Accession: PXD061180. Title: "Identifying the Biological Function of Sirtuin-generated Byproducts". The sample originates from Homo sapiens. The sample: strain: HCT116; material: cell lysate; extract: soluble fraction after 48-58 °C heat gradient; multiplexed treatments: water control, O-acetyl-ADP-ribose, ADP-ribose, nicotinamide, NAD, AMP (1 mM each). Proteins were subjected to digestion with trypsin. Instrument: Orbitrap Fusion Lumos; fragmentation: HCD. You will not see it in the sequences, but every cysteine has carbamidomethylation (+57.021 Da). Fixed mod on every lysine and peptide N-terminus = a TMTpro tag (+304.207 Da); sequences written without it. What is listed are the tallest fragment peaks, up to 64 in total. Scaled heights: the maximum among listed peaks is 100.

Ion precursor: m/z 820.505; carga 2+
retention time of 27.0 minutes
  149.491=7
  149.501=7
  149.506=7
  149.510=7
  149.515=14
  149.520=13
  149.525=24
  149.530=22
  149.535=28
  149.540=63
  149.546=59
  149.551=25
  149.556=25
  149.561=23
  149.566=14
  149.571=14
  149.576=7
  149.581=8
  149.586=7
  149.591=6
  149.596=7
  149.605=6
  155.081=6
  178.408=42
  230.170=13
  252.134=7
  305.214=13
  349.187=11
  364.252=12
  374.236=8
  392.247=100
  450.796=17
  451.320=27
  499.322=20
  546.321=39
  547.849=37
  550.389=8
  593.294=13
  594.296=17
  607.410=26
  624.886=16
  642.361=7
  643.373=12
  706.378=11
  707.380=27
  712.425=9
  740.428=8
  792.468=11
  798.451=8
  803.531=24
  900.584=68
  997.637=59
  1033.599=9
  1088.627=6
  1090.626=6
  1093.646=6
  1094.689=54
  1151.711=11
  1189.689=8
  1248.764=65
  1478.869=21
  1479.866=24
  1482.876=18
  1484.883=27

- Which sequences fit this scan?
  #1 SPGPPPPVGVK, 99%

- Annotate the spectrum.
  392.247 b1 | 900.584 y6 | 1248.764 y10 | 997.637 y7 | 1094.689 y8 | 546.321 b3 | 547.849 y8²⁺ | 451.320 y1 | 607.410 y3 | 803.531 y5 | 499.322 y7²⁺ | 450.796 y6²⁺ | 624.886 y10²⁺ | 305.214 whole tag | 364.252 a1 | 643.373 b4 | 1151.711 y9 | 349.187 int. PGPP | 1033.599 b8 | 550.389 y2 | 740.428 b5 | 1189.689 b10 | 252.134 int. PGP | 1090.626 b9 | 155.081 int. PG

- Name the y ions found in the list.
  y1, y2, y3, y5, y6, y7, y8, y9 and y10.

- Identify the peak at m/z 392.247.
  Peak m/z 392.247 -> b1: the first residue (S), charge 1+.

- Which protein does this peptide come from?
  Probable E3 ubiquitin-protein ligase IRF2BPL (IRF2BPL, Q9H1B7), residues 69 to 79.

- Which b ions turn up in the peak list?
  b1, b3, b4, b5, b8, b9 and b10.